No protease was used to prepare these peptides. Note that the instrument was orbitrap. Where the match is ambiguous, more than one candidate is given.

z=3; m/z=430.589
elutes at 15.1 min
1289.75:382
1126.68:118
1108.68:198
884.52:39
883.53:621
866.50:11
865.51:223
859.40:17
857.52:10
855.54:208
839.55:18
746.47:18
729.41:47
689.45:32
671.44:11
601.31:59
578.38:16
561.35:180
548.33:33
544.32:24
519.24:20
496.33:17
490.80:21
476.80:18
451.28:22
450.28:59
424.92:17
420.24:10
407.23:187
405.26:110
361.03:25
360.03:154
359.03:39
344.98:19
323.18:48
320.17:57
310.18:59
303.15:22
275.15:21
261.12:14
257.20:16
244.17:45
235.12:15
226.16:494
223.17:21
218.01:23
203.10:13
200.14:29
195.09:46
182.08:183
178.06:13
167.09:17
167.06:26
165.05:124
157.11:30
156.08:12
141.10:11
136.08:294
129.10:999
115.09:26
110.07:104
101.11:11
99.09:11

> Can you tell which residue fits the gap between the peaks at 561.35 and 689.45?
Observed 128.10, residue mass 128.09, matched to lysine (K).

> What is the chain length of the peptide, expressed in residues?
The peptide has 10 residues.

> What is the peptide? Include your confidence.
{"RYIKKGHPKY": "99%"}

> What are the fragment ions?
883.53 b7 | 226.16 internal PK | 1289.75 p | 136.08 imm Y | 865.51 b7-18 | 855.54 a7 | 1108.68 b9 | 407.23 y3 | 182.08 y1 | 561.35 b4 | 405.26 a3 | 110.07 imm H | 601.31 y5 | 310.18 y2 | 320.17 b2 | 323.18 internal KGH | 729.41 y6 | 195.09 internal GH | 689.45 b5 | 544.32 b4-17 | 451.28 internal KKGH | 303.15 b2-17 | 490.80 b8(2+) | 746.47 b6 | 424.92 p-17(3+) | 167.09 internal GH-28 | 257.20 internal KK | 235.12 internal HP | 671.44 b5-18 | 101.11 imm K | 866.50 b7-17 | 420.24 internal KGHP